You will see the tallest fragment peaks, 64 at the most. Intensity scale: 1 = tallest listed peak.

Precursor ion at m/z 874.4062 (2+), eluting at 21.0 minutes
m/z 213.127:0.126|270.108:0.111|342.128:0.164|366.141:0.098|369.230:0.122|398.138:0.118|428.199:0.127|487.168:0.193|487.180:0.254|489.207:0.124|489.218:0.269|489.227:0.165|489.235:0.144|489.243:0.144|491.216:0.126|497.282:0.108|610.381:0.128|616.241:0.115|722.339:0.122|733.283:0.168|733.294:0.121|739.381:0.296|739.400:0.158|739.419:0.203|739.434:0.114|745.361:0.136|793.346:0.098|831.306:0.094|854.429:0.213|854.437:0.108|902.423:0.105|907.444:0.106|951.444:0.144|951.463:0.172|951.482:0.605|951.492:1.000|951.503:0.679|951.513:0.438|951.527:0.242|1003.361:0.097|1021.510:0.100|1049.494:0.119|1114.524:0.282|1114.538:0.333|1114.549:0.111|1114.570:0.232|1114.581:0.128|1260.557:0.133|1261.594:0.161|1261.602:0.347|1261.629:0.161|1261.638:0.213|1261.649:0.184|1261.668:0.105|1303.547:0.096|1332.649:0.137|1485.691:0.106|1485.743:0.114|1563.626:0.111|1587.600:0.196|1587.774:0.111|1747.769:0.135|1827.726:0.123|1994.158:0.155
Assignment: DGADGAFYPDEIQRPP [secure, 99%]
Modified residues: none; Monoisotopic mass: 1746.7849 Da; Share of listed intensity explained: 25%; Backbone bonds with an ion: 9 of 15; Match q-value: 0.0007; Protein match: Tax1-binding protein 1 (TAX1BP1, Q86VP1); Taxon: Homo sapiens; Precursor neutral mass: 1746.798 Da; Stretches of unproven order: D1-G5, E11-I12
Interpreted peaks: 951.492 [y8], 739.381 [int PDEIQR], 487.180 [b6], 739.419 [y6], 342.128 [int PDE], 1261.629 [y10], 1332.649 [y11], 213.127 [y2], 369.230 [y3], 398.138 [b5-H2O], 616.241 [b7-H2O], 1114.549 [y9], 497.282 [y4], 854.437 [y7]

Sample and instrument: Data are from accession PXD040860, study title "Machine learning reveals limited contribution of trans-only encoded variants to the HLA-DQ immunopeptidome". The sample comes from Homo sapiens. No protease step here; the peptides were measured undigested. MS used: TripleTOF 5600.